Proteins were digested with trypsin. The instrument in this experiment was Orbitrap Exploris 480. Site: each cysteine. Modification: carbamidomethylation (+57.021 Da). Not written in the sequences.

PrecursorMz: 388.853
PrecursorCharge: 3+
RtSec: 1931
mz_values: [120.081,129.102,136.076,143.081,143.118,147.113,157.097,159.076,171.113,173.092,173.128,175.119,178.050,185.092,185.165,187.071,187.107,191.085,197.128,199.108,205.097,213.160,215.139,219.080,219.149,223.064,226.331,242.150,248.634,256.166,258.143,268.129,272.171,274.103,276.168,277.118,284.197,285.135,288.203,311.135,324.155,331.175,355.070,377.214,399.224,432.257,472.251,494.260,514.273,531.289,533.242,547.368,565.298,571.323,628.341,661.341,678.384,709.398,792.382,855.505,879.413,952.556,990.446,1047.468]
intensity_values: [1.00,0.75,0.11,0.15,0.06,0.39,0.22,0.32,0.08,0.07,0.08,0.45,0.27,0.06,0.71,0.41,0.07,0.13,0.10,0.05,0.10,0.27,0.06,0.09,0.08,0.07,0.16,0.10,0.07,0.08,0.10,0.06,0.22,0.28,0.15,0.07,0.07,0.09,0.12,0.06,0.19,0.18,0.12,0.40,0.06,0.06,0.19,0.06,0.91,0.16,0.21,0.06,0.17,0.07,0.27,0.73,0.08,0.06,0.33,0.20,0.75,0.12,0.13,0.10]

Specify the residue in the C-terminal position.
Arginine [R].

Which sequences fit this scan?
1. VGESMFHTTR 0.99

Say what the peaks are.
120.081 is imm(F), 129.102 is a2, 157.097 is b2, 159.076 is internal GE-CO, 175.119 is y1, 187.071 is internal GE, 191.085 is internal SM-CO, 219.080 is internal SM, 248.634 is y4-H2O 2+, 258.143 is a3, 268.129 is b3-H2O, 274.103 is internal GES, 276.168 is y2, 285.135 is internal FH, 331.175 is y5 2+, 377.214 is y3, 514.273 is y4, 533.242 is y9 2+, 661.341 is y5, 792.382 is y6, 879.413 is y7, 1047.468 is y9-H2O

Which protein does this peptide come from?
NADH dehydrogenase [ubiquinone] 1 alpha subcomplex subunit 13 (Yjefn3, A0ABK0LD16), residues 106 to 115 (shared; other genes: 2).

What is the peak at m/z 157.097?
The ion b2 gives the peak at m/z 157.097; it corresponds to the first 2 residues (VG), charge 1+.